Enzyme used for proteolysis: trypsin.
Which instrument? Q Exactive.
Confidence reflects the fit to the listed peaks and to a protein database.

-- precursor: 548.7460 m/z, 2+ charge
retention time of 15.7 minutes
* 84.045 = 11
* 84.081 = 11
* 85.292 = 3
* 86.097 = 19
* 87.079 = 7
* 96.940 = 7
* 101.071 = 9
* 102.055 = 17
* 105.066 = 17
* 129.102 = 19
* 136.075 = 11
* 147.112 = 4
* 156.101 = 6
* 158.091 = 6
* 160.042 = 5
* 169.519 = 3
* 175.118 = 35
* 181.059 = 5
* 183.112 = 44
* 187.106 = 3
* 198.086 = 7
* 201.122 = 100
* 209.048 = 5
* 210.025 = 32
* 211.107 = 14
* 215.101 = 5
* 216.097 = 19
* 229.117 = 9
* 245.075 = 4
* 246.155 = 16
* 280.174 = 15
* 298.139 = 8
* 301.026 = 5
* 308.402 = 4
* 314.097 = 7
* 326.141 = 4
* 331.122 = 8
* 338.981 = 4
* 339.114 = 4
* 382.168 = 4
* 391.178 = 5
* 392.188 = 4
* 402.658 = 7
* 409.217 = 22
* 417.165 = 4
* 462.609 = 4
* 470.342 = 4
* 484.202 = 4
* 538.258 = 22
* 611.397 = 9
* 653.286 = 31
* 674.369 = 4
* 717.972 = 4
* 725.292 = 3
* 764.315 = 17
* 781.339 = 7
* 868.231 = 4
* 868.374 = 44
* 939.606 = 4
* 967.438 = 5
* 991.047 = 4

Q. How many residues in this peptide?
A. Its length is 9 residues.

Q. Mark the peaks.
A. 175.118 y1 +R, 246.155 y2 +A, 409.217 y3 +Y, 538.258 y4 +E, 653.286 y5 +D, 781.339 y6 +Q, 391.178 y6 2+, 868.374 y7 +S, 967.438 y8 +V, 229.117 b2 +EV, 158.091 y1-NH3, 392.188 y3-NH3, 764.315 y6-NH3, 382.168 y6-H2O 2+, 211.107 b2-H2O, 298.139 b3-H2O, 102.055 a1, 201.122 a2, 187.106 internal VS, 198.086 internal SQ-H2O, 216.097 internal SQ, 245.075 internal DE, 331.122 internal SQD, 84.045 imm E-H2O, 101.071 imm Q, 136.075 imm Y

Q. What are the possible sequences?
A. EVSQDEYAR 99%

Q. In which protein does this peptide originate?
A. Sulfatase-modifying factor enzyme-like domain-containing protein (NITMOv2_3647, A0A0K2GGS3), residues 108 to 116.

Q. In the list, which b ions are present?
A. b2.